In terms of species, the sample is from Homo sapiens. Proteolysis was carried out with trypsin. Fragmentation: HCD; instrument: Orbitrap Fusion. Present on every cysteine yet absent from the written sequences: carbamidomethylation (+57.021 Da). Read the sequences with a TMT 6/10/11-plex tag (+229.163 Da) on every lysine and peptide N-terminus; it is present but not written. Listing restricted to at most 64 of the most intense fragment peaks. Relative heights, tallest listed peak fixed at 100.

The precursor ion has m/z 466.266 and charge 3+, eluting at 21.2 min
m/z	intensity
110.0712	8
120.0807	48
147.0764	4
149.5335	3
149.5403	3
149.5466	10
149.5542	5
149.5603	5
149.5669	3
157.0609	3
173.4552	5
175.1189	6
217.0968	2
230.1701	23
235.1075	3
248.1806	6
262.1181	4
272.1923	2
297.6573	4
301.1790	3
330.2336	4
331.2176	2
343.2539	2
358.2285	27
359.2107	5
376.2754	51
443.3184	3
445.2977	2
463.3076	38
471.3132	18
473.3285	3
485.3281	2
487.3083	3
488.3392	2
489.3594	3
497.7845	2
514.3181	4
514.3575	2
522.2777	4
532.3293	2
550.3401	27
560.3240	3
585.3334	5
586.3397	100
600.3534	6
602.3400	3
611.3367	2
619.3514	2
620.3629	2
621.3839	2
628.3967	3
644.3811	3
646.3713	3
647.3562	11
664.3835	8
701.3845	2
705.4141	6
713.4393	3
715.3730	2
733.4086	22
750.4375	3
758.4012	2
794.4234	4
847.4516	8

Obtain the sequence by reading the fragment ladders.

Precursor: m/z 466.266; charge: 3+; neutral mass: 1395.776 Da.

Stepping through the y ions from the C-terminus, beginning from water plus a proton (19.018):
y1 376.2754: +357.2576 = K(+229.16)
y2 463.3076: +87.0322 = S
y3 550.3401: +87.0325 = S
y4 664.3835: +114.0434 = N
Mass difference, last y ion to MH+: 732.40 = an open gap

b series, N-terminal residue first, counted from a proton (1.007):
b1 358.2285: +357.2212 = Q with the terminal +229.16
b2 471.3132: +113.0847 = L/I
b3 586.3397: +115.0265 = D
b4 733.4086: +147.0689 = F
b5 847.4516: +114.0430 = N
Going from the last b ion to the whole peptide (MH+ minus water): 531.32 = an open gap

The match is QLDFNSSK (calculated mass 1395.776 Da). The mass differences alone cannot distinguish L from I.

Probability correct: 0.99
Ion assignments: F immonium at 120.0807; whole tag at 230.1701; int. FN at 262.1181; a1 at 330.2336; b1 at 358.2285; y1 at 376.2754; a2 at 443.3184; y2-H2O at 445.2977; y2 at 463.3076; b2 at 471.3132; y3-H2O at 532.3293; y3 at 550.3401; b3 at 586.3397; y4-H2O at 646.3713; y4-NH3 at 647.3562; y4 at 664.3835; a4 at 705.4141; b4 at 733.4086; y5-NH3 at 794.4234; b5 at 847.4516